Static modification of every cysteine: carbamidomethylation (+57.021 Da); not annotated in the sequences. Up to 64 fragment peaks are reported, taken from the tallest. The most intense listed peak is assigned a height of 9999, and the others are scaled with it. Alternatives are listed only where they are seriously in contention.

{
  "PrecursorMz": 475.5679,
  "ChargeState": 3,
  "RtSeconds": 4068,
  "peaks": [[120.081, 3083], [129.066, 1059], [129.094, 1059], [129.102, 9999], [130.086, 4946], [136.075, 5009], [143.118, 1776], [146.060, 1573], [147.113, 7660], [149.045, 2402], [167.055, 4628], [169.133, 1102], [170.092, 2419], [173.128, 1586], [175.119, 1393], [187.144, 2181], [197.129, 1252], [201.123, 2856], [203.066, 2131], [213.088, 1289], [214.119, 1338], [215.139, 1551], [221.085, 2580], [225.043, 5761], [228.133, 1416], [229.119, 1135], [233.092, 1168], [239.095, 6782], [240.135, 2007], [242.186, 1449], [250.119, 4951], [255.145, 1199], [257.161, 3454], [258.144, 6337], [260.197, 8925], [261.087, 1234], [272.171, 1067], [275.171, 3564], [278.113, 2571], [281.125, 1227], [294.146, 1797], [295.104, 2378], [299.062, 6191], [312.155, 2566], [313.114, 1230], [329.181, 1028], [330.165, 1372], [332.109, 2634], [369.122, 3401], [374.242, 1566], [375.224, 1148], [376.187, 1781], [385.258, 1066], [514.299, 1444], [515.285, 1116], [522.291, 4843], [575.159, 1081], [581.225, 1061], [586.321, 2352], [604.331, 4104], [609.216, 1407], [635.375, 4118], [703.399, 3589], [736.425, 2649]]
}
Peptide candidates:
  NYSDEIVETVQK - 99%
Modified residues: none
Calculated monoisotopic mass: 1423.6831 Da
Precursor error: -0.9 ppm
Cleavages seen: 7 of 11
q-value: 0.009
Observed mass: 1423.682 Da
Order taken from the database: N1-Y2, S3-E5, E8-T9
Peak labels:
147.113 y1
275.171 y2
374.242 y3
604.331 y5
703.399 y6
278.113 b2
609.216 b5
129.102 y1-H2O
130.086 y1-NH3
257.161 y2-H2O
258.144 y2-NH3
586.321 y5-H2O
261.087 b2-NH3
250.119 a2
312.155 int VET-H2O
329.181 int TVQ
330.165 int VET
332.109 int SDE
136.075 Imm-Y

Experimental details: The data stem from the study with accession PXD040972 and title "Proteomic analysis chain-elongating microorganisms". Sample conditions: organism: Clostridium kluyveri-dominated enrichment culture; material: cell pellet; medium: mineral medium. Digest: trypsin. Run on Q Exactive, fragmented with HCD.